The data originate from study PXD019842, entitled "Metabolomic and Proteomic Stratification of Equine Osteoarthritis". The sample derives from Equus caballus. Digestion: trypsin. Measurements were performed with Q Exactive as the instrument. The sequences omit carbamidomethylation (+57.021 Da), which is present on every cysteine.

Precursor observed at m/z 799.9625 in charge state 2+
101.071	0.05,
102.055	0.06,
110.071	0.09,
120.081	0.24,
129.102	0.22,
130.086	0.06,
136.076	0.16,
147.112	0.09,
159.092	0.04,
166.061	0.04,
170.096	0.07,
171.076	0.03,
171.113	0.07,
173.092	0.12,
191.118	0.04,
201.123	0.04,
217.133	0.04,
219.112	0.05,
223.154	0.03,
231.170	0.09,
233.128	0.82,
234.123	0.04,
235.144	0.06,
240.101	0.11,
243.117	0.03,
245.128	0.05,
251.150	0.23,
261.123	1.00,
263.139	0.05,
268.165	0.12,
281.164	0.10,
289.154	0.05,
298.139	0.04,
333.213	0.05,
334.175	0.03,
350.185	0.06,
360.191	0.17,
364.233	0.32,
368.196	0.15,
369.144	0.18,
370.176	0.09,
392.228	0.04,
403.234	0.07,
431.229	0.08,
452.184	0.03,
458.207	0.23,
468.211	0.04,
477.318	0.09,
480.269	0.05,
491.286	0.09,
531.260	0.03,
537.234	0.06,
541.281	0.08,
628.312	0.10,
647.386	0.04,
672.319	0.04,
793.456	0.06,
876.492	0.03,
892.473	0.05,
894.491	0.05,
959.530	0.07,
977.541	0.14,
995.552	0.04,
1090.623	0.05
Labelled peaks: 231.170: y2+ +VL, 491.286: y4+ +PY, 251.150: b2+ +IH, 364.233: b3+ +L, 477.318: b4+ +I, 793.456: b7+ +STQ, 995.552: b9+ +TT, 647.386: b6-H2O+, 876.492: b8-H2O+, 977.541: b9-H2O+, 1090.623: b10-H2O+, 223.154: a2+, 360.191: int PYV, 101.071: immonium Q, 110.071: immonium H, 136.076: immonium Y
Sequence: IHLISTQTTIPYVL
Probability correct: 0.99
Alternative assignments: n/a
Mods: none | Formula: C75H123N17O21 | Calculated monoisotopic mass: 1597.9079 Da | Precursor error: +1.6 ppm | Matched intensity: 24% | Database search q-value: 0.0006 | Protein: Fibrinogen gamma chain (FGG, F6W2Y1) | Organism: Equus caballus | Observed mass: 1597.910 Da | Termini: one end was not made by the enzyme | Residues whose order the peaks leave open: I1-H2, S5-Q7, P11-Y12, V13-L14